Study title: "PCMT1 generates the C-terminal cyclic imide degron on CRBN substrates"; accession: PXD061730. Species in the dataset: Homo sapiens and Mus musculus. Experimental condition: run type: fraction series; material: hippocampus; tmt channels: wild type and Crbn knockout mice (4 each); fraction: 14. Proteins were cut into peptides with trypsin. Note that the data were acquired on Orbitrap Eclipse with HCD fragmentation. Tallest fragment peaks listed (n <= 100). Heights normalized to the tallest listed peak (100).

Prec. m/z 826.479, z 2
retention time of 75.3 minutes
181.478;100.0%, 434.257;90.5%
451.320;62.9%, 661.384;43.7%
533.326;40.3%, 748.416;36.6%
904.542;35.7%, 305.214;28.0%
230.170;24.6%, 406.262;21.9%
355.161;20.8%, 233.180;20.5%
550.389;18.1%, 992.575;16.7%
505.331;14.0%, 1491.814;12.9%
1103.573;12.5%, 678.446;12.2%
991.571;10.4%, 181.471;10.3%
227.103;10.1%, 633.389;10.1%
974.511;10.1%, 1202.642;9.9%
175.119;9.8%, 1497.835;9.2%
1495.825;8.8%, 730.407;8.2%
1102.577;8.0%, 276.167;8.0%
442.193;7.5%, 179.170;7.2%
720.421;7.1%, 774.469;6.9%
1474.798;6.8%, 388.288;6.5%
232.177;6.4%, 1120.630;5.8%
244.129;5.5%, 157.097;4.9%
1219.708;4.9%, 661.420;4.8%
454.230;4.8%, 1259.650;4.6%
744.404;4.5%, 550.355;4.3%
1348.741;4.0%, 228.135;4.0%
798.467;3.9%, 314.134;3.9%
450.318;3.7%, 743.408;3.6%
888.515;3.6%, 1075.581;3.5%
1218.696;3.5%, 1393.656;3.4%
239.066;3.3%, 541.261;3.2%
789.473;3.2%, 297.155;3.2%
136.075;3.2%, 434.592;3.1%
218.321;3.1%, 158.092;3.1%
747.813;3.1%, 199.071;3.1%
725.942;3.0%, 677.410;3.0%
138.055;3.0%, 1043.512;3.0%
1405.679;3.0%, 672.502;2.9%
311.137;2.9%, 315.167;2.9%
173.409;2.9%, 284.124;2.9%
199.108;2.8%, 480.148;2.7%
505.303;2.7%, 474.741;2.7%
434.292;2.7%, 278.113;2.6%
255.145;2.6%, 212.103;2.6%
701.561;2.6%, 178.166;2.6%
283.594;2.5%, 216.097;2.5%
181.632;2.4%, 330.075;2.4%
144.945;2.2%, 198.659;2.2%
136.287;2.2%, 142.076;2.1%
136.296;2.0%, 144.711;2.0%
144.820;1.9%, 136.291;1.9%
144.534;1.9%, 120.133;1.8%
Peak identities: 199.11 int(PE-CO); 216.10 int(QS); 227.10 int(PE); 228.14 int(VQ); 297.16 int(VQS-H2O); 305.21 intact tag; 314.13 int(SPE); 315.17 int(VQS); 355.16 int(PEQ); 406.26 a(1); 434.26 b(1); 434.29 y(1)-NH3; 442.19 int(QSPE); 451.32 y(1); 454.23 int(PEQV); 505.33 a(2); 533.33 b(2); 550.39 y(2); 633.39 a(3); 661.38 b(3); 661.42 y(3)-NH3; 678.45 y(3); 720.42 a(4); 730.41 b(4)-H2O; 748.42 b(4); 789.47 y(4)-H2O; 904.54 y(5); 974.51 b(6); 991.57 y(6); 1102.58 b(7); 1218.70 y(8); 1219.71 y(8) isotope
Rank 1: [+304.2071]-EVQSPEQVK[+304.2071] 0.99
PTMs: a TMTpro tag on the N-terminus and a TMTpro tag on K9; Share of listed intensity explained: 55%; Bonds covered: 7 of 8; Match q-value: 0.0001; Organism: Mus musculus; Order taken from the database: P5-E6